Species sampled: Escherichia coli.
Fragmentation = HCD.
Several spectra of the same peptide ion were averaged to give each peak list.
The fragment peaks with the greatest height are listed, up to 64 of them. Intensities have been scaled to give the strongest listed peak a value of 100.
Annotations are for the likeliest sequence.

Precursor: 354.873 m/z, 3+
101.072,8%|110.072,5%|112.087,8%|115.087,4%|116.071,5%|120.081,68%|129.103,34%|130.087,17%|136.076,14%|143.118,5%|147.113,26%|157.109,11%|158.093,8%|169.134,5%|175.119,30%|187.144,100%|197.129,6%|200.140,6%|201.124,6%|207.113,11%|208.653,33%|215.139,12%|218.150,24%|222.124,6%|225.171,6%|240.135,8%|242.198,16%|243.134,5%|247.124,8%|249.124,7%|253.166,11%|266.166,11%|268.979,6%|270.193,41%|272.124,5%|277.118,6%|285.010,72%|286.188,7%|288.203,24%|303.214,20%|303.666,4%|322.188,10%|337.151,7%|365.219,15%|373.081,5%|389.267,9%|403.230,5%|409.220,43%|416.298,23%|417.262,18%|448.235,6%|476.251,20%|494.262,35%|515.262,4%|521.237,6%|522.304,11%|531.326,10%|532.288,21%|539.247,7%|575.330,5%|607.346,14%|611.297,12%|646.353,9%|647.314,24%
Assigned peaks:
y1 +K	147.113
y2 +R	303.214
y3 +I	416.298
y3++	208.653
y4 +D	531.326
y4++	266.166
y5 +D	646.353
b2 +RL	270.193
b3 +F	417.262
b4 +D	532.288
b5 +D	647.314
y1-H2O	129.103
y1-NH3	130.087
y2-NH3	286.188
y3-NH3++	200.140
b2-NH3	253.166
b4-NH3	515.262
a2	242.198
a3	389.267
imm(R-NH3)	112.087
imm(F)	120.081
Plausible peptides: {"RLFDDIRK": 0.99}
Mods: none
Formula: C47H79N15O13
Theoretical neutral mass: 1061.5982 Da
Order not fixed by the main ion series: R1-L2